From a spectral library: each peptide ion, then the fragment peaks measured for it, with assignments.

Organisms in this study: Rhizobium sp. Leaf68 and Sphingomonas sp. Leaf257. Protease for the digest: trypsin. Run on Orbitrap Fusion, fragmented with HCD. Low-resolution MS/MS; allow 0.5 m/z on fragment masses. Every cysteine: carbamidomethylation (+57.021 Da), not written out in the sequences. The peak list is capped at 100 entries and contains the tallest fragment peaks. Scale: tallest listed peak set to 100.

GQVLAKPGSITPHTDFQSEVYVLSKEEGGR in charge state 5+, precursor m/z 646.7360
129.10 100
130.17 6
136.06 23 imm(Y)
141.06 9
151.99 15
158.08 4
169.05 46 b2-17
183.12 5
185.24 17
186.10 82 b2
187.06 6
200.15 30
213.18 12
216.18 4
217.14 4
235.11 14
240.16 7
242.11 4
263.11 8
284.27 5
285.17 14 b3
289.21 8 y3
327.14 4
338.25 4 y6^2+
353.26 4
381.74 15 y7^2+
418.23 8 y4
438.36 29 y8^2+
456.27 6
487.87 18 y9^2+
547.29 26 y5
569.26 13
569.89 10
591.29 5
619.00 13 y11^2+
625.98 5
631.87 7
640.28 4
654.85 9
659.34 13
659.96 5
675.37 18 y6
676.40 7
681.46 6
683.56 8
686.94 11
690.49 15
691.44 18
694.58 7
699.37 11
720.98 15
726.79 23
727.46 18
732.72 6
734.68 4
737.56 20
740.01 5
741.14 6
749.06 8
757.76 11
762.33 79 y7
763.46 21 y7 isotope
790.10 9
791.12 5
797.12 5
813.70 5
821.50 7 b9-17
830.65 5
831.58 5
840.16 5
846.53 12
855.70 7
864.68 11 y15^2+
867.54 4
872.71 29
873.47 9
875.49 32 y8
876.53 16 y8 isotope
877.63 6
878.67 98 y24^3+
879.44 26
896.32 8
905.26 15
906.36 6
921.54 14
922.56 4
945.13 9 y26^3+
954.70 9
964.08 4
972.68 16 y17^2+
973.53 8
974.61 11 y9
975.58 6 y9 isotope
1036.54 5
1041.25 10 y18^2+
1080.86 6
1081.71 4
1089.85 23 y19^2+
1090.74 7
1137.63 4 y10
Match probability: 0.99